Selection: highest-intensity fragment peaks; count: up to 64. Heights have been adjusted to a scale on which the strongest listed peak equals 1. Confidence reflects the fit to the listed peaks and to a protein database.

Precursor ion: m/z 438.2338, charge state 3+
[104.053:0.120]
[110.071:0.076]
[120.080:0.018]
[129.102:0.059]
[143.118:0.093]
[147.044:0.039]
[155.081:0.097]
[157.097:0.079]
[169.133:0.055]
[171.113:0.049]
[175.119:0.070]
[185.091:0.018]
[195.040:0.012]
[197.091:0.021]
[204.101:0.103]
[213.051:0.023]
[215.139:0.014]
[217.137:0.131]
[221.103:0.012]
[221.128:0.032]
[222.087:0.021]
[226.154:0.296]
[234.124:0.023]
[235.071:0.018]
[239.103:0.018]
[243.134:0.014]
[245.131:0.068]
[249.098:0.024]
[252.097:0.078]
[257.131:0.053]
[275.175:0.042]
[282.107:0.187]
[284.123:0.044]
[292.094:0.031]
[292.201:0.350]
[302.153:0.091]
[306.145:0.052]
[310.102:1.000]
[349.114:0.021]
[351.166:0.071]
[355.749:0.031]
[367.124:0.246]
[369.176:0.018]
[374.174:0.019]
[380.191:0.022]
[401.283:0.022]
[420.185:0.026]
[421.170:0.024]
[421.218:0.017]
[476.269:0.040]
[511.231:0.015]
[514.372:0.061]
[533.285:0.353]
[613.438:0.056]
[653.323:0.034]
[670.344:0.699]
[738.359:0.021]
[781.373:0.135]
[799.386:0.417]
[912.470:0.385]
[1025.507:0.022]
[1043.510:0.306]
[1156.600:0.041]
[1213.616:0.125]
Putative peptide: VGLMLEHGGLMR
P(correct): 99%
Lower-ranked matches: none in contention
Modifications: none | Elemental formula: C56H97N17O15S2 | Calculated mass: 1311.6791 Da | Error: +0.3 ppm | Cleavages seen: 9 of 11 | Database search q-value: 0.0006 | Precursor neutral mass: 1311.680 Da | Order taken from the database: G9-M11
Assignments:
immonium M 104.053
immonium H 110.071
a2 129.102
int(GL-CO) 143.118
b2 157.097
int(GL) 171.113
y1 175.119
int(LE-CO) 215.139
int(LM-CO) 217.137
int(LE) 243.134
int(LM) 245.131
int(GLM) 302.153
int(MLE) 374.174
int(LEH) 380.191
y4 476.269
int(MLEH) 511.231
y5 533.285
y6-NH3 653.323
y6 670.344
y7-H2O 781.373
y7 799.386
y8 912.470
y9-H2O 1025.507
y9 1043.510
y10 1156.600
y11 1213.616

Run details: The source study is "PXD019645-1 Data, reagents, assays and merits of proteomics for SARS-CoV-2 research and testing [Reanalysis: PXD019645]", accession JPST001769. Digest: trypsin. Instrument used: Orbitrap Fusion Lumos.